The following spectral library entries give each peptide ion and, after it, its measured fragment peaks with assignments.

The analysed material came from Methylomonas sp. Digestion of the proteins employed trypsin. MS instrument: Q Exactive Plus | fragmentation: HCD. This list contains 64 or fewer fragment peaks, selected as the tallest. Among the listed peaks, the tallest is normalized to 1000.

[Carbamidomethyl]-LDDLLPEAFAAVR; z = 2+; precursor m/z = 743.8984
110.072 ... 45
120.081 ... 371 <imm F>
129.102 ... 39
130.086 ... 25
136.076 ... 25
143.118 ... 657 <a1>
147.113 ... 32
171.112 ... 22 <b1>
175.119 ... 110 <y1>
183.149 ... 93 <internal LP-CO>
199.181 ... 28
200.140 ... 40
201.123 ... 28 <internal DL-CO>
211.144 ... 65 <internal LP>
213.087 ... 23
214.155 ... 26
216.098 ... 30
227.102 ... 38 <internal PE>
228.135 ... 20
229.118 ... 27 <internal DL>
230.113 ... 23
233.165 ... 438
242.150 ... 21 <internal AAV>
258.145 ... 61 <a2>
261.160 ... 260
286.140 ... 137 <b2>
298.140 ... 56 <internal PEA>
299.063 ... 20
326.171 ... 45
342.203 ... 30 <internal DLL>
356.145 ... 104
374.247 ... 20
401.167 ... 906 <b3>
416.263 ... 20 <y4>
439.256 ... 22 <internal DLLP>
445.206 ... 30 <internal PEAF>
446.262 ... 41
468.244 ... 32
486.251 ... 96
489.270 ... 27
499.797 ... 40
514.250 ... 127 <b4>
516.245 ... 23 <internal PEAFA>
519.242 ... 22
547.309 ... 88
563.329 ... 24 <y5>
587.279 ... 36 <internal PEAFAA>
634.367 ... 114 <y6>
658.345 ... 43
675.367 ... 56
763.414 ... 28 <y7>
788.452 ... 125
843.440 ... 30 <y8-NH3>
852.490 ... 21
860.462 ... 1000 <y8>
901.536 ... 29
973.547 ... 155 <y9>
998.588 ... 231
1086.631 ... 56 <y10>
1087.621 ... 26
1113.613 ... 56
1201.656 ... 83 <y11>
1226.699 ... 41
1316.686 ... 54 <y12>
Estimated probability: 90%